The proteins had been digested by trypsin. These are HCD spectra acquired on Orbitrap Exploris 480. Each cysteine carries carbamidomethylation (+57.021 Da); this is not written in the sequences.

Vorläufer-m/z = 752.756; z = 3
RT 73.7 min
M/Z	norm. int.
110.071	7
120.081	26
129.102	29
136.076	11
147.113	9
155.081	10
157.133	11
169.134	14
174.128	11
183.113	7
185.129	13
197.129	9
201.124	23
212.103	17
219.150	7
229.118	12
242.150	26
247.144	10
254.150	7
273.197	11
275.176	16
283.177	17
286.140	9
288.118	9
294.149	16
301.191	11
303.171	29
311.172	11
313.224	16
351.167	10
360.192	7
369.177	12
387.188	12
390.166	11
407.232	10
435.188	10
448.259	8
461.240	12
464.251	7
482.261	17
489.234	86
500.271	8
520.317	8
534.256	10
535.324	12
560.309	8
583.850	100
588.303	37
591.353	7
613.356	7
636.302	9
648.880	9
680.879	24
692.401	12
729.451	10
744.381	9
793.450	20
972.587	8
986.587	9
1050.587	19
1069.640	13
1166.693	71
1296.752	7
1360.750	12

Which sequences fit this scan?
EVASLISPVPGGVGSLTTALIM(ox)K, very high

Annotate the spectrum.
129.102 y(1)-H2O, 147.113 y(1), 201.124 a(2), 212.103 int. PGG, 229.118 b(2), 254.150 int. VPG, 294.149 y(2), 311.172 int. VPGG, 369.177 b(4)-H2O, 387.188 b(4), 407.232 y(3), 482.261 b(5)-H2O, 500.271 b(5), 520.317 y(4), 591.353 y(5), 613.356 b(6), 648.880 y(14)-CH4SO^2+, 680.879 y(14)^2+, 692.401 y(6), 729.451 y(7)-CH4SO, 793.450 y(7), 986.587 y(10)-CH4SO, 1050.587 b(11), 1296.752 y(14)-CH4SO, 1360.750 y(14)

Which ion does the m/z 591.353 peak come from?
m/z 591.353 = y(5); the last 5 residues (ALIMK), charge 1+.

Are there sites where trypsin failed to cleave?
The peptide contains none.

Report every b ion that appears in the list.
b2, b4, b5, b6 and b11.

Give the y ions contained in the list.
y1, y2, y3, y4, y5, y6, y7 and y14.